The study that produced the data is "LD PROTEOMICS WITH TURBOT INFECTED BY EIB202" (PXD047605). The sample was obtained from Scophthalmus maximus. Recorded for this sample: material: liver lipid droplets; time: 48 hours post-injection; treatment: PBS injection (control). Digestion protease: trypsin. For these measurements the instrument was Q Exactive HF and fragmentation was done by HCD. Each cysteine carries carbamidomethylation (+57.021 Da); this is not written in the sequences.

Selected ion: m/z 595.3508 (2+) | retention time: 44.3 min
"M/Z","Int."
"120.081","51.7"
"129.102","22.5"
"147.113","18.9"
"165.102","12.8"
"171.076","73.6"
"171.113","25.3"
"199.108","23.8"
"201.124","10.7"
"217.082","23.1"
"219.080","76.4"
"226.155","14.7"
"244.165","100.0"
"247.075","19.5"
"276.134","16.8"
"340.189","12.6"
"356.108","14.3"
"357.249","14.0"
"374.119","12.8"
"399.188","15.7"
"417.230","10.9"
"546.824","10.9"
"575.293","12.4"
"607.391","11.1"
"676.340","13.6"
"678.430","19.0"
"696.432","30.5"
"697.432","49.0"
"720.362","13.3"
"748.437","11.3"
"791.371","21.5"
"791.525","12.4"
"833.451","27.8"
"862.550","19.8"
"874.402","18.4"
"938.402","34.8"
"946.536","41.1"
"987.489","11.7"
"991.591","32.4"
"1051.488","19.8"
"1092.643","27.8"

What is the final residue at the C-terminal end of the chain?
Lysine, written K.

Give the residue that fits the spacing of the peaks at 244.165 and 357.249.
Difference 113.084, in line with leucine or isoleucine (L/I) (residue mass 113.084).

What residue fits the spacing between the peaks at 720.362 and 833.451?
The distance between the peaks is 113.089, which fits the residue mass of leucine or isoleucine (L/I), 113.084.

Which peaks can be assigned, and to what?
147.113 y1; 244.165 y2; 357.249 y3; 607.391 y5; 678.430 y6; 862.550 y8; 991.591 y9; 1092.643 y10; 546.824 y10^2; 199.108 b2; 399.188 b4; 720.362 b7; 833.451 b8; 417.230 b8^2; 946.536 b9; 129.102 y1-H2O; 226.155 y2-H2O; 171.113 a2

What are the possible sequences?
1) PTEALAHLLPK: 99%

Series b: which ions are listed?
b2, b4, b7, b8 and b9.

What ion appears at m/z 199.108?
The peak at m/z 199.108 comes from b2, that is, the first 2 residues (PT), charge 1+.